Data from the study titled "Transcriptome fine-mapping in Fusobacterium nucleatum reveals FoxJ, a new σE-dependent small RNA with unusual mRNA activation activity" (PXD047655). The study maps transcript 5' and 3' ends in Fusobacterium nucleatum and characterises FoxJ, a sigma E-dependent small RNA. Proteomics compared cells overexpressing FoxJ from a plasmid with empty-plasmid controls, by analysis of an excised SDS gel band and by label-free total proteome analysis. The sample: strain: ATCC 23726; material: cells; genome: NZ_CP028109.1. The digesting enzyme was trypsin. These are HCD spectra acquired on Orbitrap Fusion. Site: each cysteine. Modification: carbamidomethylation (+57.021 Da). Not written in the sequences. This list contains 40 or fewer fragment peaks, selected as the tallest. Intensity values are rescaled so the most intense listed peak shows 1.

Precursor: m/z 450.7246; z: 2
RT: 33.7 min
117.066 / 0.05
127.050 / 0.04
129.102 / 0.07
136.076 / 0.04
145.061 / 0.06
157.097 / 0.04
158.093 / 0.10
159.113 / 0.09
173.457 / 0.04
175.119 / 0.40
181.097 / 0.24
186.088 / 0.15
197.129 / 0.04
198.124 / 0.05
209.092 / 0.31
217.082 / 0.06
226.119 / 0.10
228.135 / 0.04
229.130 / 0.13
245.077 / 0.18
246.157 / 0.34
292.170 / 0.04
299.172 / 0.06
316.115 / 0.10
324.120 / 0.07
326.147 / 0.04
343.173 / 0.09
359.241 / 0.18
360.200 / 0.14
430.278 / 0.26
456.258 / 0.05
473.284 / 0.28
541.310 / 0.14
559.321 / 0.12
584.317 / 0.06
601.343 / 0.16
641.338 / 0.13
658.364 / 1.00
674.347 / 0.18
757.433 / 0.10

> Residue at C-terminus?
Arginine [R].

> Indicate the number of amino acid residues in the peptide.
The peptide has 8 residues.

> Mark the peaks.
y1 +R at 175.119, y2 +A at 246.157, y3 +I at 359.241, y4 +A at 430.278, y5 +E at 559.321, y6 +D at 674.347, y1-NH3 at 158.093, y2-NH3 at 229.130, y5-H2O at 541.310, b2-H2O at 209.092, b3-H2O at 324.120, int. DEA at 316.115

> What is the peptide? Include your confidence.
1. EPDEAIAR | confident
Apparently also in the isolation window: GSVGQLNAR (2+, m/z 451.25): b2 at 145.061, y3 at 360.200, y4 at 473.284, y5 at 601.343, y6 at 658.364, y7 at 757.433